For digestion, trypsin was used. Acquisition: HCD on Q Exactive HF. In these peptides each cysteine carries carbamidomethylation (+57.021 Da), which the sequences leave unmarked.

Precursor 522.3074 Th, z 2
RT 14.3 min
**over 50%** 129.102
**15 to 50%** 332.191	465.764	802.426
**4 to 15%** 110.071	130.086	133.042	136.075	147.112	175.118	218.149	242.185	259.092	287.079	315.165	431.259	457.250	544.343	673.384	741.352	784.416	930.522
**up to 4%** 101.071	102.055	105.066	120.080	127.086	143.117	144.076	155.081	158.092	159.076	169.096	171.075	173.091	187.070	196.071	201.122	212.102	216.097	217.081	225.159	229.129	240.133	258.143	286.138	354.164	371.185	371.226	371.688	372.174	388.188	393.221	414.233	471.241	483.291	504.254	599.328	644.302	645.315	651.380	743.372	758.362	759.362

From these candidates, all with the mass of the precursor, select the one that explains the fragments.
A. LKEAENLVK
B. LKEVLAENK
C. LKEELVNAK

C, i.e. LKEELVNAK. b and y ions with a match: 7 for A, 7 for B and 11 for C.

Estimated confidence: firm, 99%
Peak annotations: {"129.102": "y1-H2O+", "802.426": "y7+", "465.764": "y8++", "332.191": "y3+", "147.112": "y1+", "673.384": "y6+", "242.185": "b2+", "544.343": "y5+", "784.416": "y7-H2O+", "457.250": "y8-NH3++", "431.259": "y4+", "130.086": "y1-NH3+", "218.149": "y2+", "930.522": "y8+", "315.165": "y3-NH3+", "372.174": "int. EEL", "371.226": "b3+", "102.055": "immonium E", "354.164": "int. EEL-H2O", "471.241": "int. EELV", "414.233": "y4-NH3+", "201.122": "y2-NH3+", "225.159": "b2-NH3+"}